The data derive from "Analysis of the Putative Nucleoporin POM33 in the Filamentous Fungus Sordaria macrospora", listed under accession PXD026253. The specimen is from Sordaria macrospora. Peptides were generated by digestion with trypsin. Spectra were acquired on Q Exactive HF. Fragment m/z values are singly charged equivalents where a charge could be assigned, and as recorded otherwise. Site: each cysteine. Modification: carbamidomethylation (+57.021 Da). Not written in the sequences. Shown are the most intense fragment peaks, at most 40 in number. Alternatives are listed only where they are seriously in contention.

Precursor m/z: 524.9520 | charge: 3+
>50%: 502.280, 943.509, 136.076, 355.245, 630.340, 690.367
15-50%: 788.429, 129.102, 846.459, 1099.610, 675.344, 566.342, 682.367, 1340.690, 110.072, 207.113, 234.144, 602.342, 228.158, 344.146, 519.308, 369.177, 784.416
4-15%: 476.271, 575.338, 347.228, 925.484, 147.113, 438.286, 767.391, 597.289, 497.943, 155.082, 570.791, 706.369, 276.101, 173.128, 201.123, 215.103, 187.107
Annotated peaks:
mz,ion
147.113,y1 +K
234.144,y2 +S
347.228,y3 +I
476.271,y4 +E
575.338,y5 +V
690.367,y6 +D
846.459,y8 +GV
943.509,y9 +P
355.245,b3 +RVV
502.280,b4 +M(+15.99)
630.340,b5 +Q
784.416,b7 +PG
129.102,y1-H2O
438.286,b4-CH4SO
566.342,b5-CH4SO
767.391,b7-NH3
602.342,a5
155.082,internal-PG
173.128,internal-IS-CO
187.107,internal-VD-CO
201.123,internal-IS
215.103,internal-VD
276.101,internal-M(+15.99)Q
344.146,internal-DVE
369.177,internal-PGVD
597.289,internal-PGVDVE
Top hit: RVVM(+15.99)QPGVDVEISK, probability 0.99
Molecular formula: C67H117N19O22S
Error: +0.0 ppm
Intensity explained: 65%
Bond coverage: 11 of 13
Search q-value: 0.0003
Source protein: Large ribosomal subunit protein uL6 alpha-beta domain-containing protein (SMACR_04274, A0A8S9A2S4)
Residues the ladder does not order: R1-V3